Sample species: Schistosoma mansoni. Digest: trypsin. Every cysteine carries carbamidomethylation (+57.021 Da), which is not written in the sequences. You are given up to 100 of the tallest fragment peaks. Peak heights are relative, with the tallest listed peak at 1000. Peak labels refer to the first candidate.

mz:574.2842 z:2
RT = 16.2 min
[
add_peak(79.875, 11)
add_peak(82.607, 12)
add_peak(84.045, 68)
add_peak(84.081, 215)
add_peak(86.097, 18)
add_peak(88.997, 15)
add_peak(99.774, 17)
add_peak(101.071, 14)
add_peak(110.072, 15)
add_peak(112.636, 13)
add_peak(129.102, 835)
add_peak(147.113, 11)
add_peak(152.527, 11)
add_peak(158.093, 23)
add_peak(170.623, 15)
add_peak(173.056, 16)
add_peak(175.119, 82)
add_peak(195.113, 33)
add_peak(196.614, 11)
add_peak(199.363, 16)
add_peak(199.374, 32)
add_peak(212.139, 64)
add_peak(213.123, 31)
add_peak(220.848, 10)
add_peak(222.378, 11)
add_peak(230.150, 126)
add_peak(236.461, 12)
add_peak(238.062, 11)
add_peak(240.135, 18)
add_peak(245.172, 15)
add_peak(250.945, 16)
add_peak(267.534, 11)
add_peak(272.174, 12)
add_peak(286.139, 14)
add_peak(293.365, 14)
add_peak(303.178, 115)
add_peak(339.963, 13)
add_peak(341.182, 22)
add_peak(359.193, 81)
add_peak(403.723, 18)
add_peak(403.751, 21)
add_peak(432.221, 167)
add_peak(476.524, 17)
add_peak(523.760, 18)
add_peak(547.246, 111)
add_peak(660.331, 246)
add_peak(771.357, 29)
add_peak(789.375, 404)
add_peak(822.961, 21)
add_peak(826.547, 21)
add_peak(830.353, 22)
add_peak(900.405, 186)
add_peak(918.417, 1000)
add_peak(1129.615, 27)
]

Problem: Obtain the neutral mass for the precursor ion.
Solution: The expression (m/z − 1.00728) × 2 evaluates to 1146.554 Da.

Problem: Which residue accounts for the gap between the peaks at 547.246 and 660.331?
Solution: That is a gap of 113.085, so it matches leucine or isoleucine (L/I) (residue mass 113.084).

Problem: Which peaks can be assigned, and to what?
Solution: 175.119 [y1 +R] | 303.178 [y2 +Q] | 432.221 [y3 +E] | 547.246 [y4 +D] | 660.331 [y5 +L] | 789.375 [y6 +E] | 918.417 [y7 +E] | 523.760 [y8++ +K] | 230.150 [b2 +TK] | 359.193 [b3 +E] | 158.093 [y1-NH3] | 771.357 [y6-H2O] | 900.405 [y7-H2O] | 212.139 [b2-H2O] | 213.123 [b2-NH3] | 341.182 [b3-H2O] | 84.045 [imm(E-H2O)] | 84.081 [imm(K-NH3)] | 86.097 [imm(L/I)] | 101.071 [imm(Q)]

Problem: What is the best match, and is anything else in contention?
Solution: {"TKEELDEQR": "very strong"}

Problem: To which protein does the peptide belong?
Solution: Phosphatidylinositol transfer protein (A0A3Q0KMP2), residues 261 to 269.

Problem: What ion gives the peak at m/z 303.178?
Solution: That peak, m/z 303.178, is y2: the last 2 residues (QR), charge 1+.